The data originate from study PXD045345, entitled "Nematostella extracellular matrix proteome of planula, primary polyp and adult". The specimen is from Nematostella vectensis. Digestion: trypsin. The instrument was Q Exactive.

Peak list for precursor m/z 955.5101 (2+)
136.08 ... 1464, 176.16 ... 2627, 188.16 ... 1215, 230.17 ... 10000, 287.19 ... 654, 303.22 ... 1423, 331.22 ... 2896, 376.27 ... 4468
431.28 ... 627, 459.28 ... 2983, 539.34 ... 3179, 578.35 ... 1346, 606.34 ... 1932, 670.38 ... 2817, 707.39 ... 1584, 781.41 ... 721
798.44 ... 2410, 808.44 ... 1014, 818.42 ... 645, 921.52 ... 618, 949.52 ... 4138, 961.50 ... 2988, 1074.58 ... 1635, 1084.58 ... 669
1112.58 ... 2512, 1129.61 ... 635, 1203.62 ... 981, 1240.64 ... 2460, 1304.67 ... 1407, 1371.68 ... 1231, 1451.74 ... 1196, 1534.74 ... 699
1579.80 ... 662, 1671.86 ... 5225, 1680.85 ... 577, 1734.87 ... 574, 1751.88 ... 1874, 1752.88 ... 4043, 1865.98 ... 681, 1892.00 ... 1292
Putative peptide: (tmt)-TQFTELYQMYK(tmt) (high)
Mods: a TMT 6/10/11-plex tag on the N-terminus and a TMT 6/10/11-plex tag on K11; Elemental formula: C83[13C]8H138N16[15N]2O24S; Theoretical neutral mass: 1909.0061 Da; Precursor mass error: -0.2 ppm; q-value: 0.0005; Stretches of unproven order: none
Peak identities:
230.17	whole tag
376.27	y1
949.52	b6
539.34	y2
961.50	y5
459.28	b2
331.22	b1
670.38	y3
1112.58	b7
1240.64	b8
798.44	y4
606.34	b3
1074.58	y6
707.39	b4
136.08	imm. Y
303.22	a1
1304.67	y8
578.35	a3
1371.68	b9
1451.74	y9
1203.62	y7
781.41	y4-NH3
1534.74	b10
1084.58	a7
1579.80	y10
818.42	b5-H2O
431.28	a2
921.52	a6